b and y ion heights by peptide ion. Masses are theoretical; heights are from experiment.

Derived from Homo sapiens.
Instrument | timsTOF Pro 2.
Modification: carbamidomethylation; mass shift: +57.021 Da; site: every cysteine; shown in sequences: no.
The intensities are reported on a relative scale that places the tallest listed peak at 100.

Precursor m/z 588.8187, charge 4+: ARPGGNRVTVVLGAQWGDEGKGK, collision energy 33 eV
332.2292	63	y3
389.2507	11	y4
504.7885	49	b10++
518.2933	66	y5
554.3227	43	b11++
610.8647	67	b12++
639.3755	100	b13++
674.8940	11	b14++
690.3417	32	y7
738.9233	54	b15++
876.4210	24	y8
909.5013	13	b9

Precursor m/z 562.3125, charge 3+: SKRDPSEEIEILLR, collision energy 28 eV
288.2030	35	y2
292.6612	100	b5++
372.2354	7	b3
401.2871	15	y3
465.2198	67	b8++
487.2623	23	b4
514.3712	31	y4
586.2831	29	b10++
643.4138	35	y5
735.4016	15	y12++
756.4978	8	y6
800.3897	7	b7
885.5404	17	y7
929.4323	7	b8

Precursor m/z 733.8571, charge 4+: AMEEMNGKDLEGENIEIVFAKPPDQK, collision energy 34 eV
203.0849	11	b2
275.1714	12	y2
390.1983	11	y3
461.1701	37	b4
487.2511	23	y4
515.2900	76	y9++
571.8320	29	y10++
584.3038	100	y5
636.3533	61	y11++
653.2761	48	b12++
692.8954	97	y12++
706.2535	10	b6
712.3988	52	y6
749.9169	12	y13++
783.4359	10	y7
842.9489	13	y15++
895.8822	24	b16++
907.4702	82	y16++
930.5043	70	y8
1006.3969	27	b9
1029.5728	58	y9
1114.0839	76	y20++
1142.6569	38	y10
1271.6995	10	y11
1305.5449	45	b12

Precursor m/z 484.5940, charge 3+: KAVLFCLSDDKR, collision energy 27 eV
299.2078	10	b3
303.2139	96	y2
367.1956	63	y6++
412.2918	95	b4
418.2408	45	y3
447.2109	23	y7++
520.7451	100	y8++
533.2678	52	y4
559.3602	68	b5
575.2841	10	b10++
577.2872	60	y9++
620.2998	87	y5
626.8214	25	y10++
719.3909	72	b6
733.3839	85	y6
893.4146	71	y7
1040.4829	22	y8

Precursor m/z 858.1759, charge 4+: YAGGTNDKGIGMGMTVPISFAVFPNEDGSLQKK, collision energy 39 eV
558.2882	100	y10++
631.8224	66	y11++
660.4039	54	y6
679.2682	15	b7
775.4308	30	y7
864.3846	41	b9
938.9938	32	y17++
988.5280	58	y18++
1039.0519	73	y19++
1115.5691	58	y10
1222.5521	15	b13
1262.6376	70	y11
1312.1666	34	y25++
1432.7430	39	y13

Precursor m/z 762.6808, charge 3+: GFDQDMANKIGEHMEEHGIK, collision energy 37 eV
317.2183	46	y3
320.1241	88	b3
454.2773	48	y4
490.7346	100	y8++
563.2096	91	b5
583.3198	62	y5
583.7666	89	y10++
640.3086	76	y11++
694.2501	12	b6
704.3561	50	y12++
712.3624	42	y6
722.3197	16	b13++
761.3776	34	y13++
765.2872	27	b7
796.8961	90	y14++
843.4029	34	y7
862.4164	85	y15++
919.9298	98	y16++
980.4619	55	y8
983.9591	50	y17++
1041.4725	82	y18++
1070.4647	13	b19++
1109.5044	11	y9
1166.5259	13	y10
1279.6100	48	y11
1306.5732	24	b12
1521.7478	12	y13

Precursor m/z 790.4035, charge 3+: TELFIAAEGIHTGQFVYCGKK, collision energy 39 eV
231.0975	14	b2
332.2292	26	y3
344.1816	38	b3
491.2500	32	b4
492.2599	44	y4
604.3341	30	b5
655.3232	48	y5
662.8270	34	y11++
675.3712	31	b6
747.8798	26	y13++
754.3916	31	y6
812.4011	37	y14++
847.9196	42	y15++
883.4382	100	y16++
901.4600	6	y7
932.4724	39	b9
939.9802	28	y17++
1013.5144	36	y18++
1029.5186	18	y8
1070.0564	42	y19++
1086.5400	24	y9
1187.5878	45	y10
1324.6467	25	y11
1494.7522	6	y13

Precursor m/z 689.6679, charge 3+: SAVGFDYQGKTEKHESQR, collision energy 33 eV
390.2096	31	y3
457.2279	44	y7++
519.2521	7	y4
600.3100	47	y10++
656.3110	7	y5
664.3393	30	y11++
745.8710	32	y12++
876.9186	13	y14++
905.4294	100	y15++
913.4486	14	y7
954.9636	46	y16++
1199.6127	8	y10
1283.5902	7	b12

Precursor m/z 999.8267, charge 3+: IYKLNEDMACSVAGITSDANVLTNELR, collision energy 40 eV
518.3337	50	b4
531.2885	100	y4
616.3175	10	y11++
632.3362	10	y5
632.3766	10	b5
723.3834	29	y13++
745.4203	25	y6
787.4127	26	y15++
833.4024	42	b15++
883.9262	10	b16++
958.5316	45	y8
1007.4866	11	b8
1029.5687	20	y9
1061.5170	93	y20++
1078.5238	41	b9
1127.0299	10	b21++
1144.5957	39	y10
1183.5720	51	b22++
1231.6277	10	y11
1332.6754	35	y12
1412.1805	10	b26++
1552.7134	24	b14

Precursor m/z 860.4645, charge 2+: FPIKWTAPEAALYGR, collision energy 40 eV
358.2125	43	b3
486.3075	100	b4
508.2878	52	y4
579.3250	32	y5
650.3621	73	y6
672.3868	90	b5
773.4344	38	b6
844.4716	35	b7
876.4574	17	y8
947.4945	19	y9
1048.5422	73	y10
1070.5669	32	b9
1141.6040	48	b10
1212.6411	33	b11
1234.6215	62	y11
1325.7252	19	b12
1362.7164	16	y12